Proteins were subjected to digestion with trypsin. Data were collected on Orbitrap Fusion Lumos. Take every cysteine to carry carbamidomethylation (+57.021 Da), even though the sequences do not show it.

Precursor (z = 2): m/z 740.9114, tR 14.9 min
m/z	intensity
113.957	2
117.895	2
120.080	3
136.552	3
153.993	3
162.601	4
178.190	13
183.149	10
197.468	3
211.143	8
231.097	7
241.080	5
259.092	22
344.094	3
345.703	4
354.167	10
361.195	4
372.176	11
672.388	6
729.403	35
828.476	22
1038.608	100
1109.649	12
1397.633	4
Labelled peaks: y2+ = 361.195 | y5+ = 672.388 | y6+ = 729.403 | y7+ = 828.476 | y9+ = 1038.608 | y10+ = 1109.649 | b2+ = 259.092 | b3+ = 372.176 | b2-H2O+ = 241.080 | b3-H2O+ = 354.167 | a2+ = 231.097 | internal PL-CO = 183.149 | internal PL = 211.143
Interpretation: EELAPLVGPTLWR
Match probability: 99%
Competing matches: none close
PTMs: none | Error: -0.2 ppm | Backbone bonds with an ion: 7 of 12 | Neutral mass: 1479.808 Da